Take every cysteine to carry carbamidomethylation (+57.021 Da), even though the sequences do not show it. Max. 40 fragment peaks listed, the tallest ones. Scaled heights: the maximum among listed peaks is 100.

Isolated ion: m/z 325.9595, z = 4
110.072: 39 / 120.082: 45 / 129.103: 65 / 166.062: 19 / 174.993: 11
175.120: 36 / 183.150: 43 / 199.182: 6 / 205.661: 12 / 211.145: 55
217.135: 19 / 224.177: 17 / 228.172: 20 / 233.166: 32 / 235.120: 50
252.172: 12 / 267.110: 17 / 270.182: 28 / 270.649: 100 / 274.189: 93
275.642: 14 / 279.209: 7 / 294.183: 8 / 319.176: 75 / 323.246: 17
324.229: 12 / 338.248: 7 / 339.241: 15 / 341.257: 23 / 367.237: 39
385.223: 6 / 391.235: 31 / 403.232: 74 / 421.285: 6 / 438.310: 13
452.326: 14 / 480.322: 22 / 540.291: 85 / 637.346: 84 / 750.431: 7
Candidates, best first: {"VKLPLLPHEVR": "near certain, 98%"}
Calculated monoisotopic mass: 1299.8027 Da | Mass error: +4.8 ppm | Matched intensity: 66% | Cleavages seen: 9 of 10 | From protein: ATPase GET3 (GET3, O43681) | Organism: Homo sapiens | Neutral mass: 1299.809 Da | Order not shown by the fragments: V1-K2
Fragment assignments:
175.120 → y(1)
274.189 → y(2)
403.232 → y(3)
540.291 → y(4)
270.649 → y(4)(2+)
637.346 → y(5)
319.176 → y(5)(2+)
750.431 → y(6)
228.172 → b(2)
341.257 → b(3)
438.310 → b(4)
385.223 → y(3)-18
211.145 → b(2)-17
323.246 → b(3)-18
324.229 → b(3)-17
421.285 → b(4)-17
235.120 → int PH
267.110 → int HE
339.241 → int KLP
452.326 → int KLPL
110.072 → H immonium

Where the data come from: The sample was obtained from Homo sapiens. The technique used to fragment the peptides was HCD.